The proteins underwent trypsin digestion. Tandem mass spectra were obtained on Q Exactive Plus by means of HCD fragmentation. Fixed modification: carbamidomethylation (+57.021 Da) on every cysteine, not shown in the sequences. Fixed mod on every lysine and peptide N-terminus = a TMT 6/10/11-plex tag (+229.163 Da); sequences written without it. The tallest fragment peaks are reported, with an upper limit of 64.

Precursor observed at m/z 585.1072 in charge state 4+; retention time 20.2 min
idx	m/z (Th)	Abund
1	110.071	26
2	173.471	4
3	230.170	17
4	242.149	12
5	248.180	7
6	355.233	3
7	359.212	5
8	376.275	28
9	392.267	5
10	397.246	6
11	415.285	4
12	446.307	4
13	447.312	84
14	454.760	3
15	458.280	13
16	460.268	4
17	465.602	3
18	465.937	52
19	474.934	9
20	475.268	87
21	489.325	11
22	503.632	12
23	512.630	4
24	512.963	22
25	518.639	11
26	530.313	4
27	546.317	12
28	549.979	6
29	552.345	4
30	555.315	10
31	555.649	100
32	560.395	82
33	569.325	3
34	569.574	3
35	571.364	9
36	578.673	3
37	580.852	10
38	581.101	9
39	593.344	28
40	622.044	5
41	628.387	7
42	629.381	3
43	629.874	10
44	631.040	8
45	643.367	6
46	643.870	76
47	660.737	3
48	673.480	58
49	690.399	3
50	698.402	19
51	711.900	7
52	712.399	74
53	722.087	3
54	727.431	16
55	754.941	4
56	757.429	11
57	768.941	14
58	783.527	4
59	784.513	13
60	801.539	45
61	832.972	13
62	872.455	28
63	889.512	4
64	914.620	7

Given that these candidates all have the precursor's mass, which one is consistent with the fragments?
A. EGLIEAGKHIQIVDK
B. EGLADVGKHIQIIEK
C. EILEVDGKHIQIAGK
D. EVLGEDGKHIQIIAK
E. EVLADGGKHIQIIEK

Option D: EVLGEDGKHIQIIAK. Matched b and y ions stand at 2 for A, 2 for B, 2 for C, 23 for D and 5 for E.

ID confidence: near certain
Peak annotations:
110.071 imm. H
230.170 cleaved tag
242.149 internal IQ
355.233 internal IQI
359.212 b1
376.275 y1
415.285 internal GK
447.312 y2
458.280 b2
475.268 b9+++
489.325 y9+++
512.963 b10+++
530.313 internal DGK
552.345 internal GKH
555.649 b11+++
560.395 y3
571.364 b3
580.852 prec-NH3++++
581.101 prec-NH3++++ isotope
593.344 b12+++
628.387 b4
631.040 b13+++
643.870 b8++
673.480 y4
712.399 b9++
757.429 b5
768.941 b10++
784.513 y5-NH3
801.539 y5
832.972 b11++
872.455 b6
889.512 b12++
914.620 y6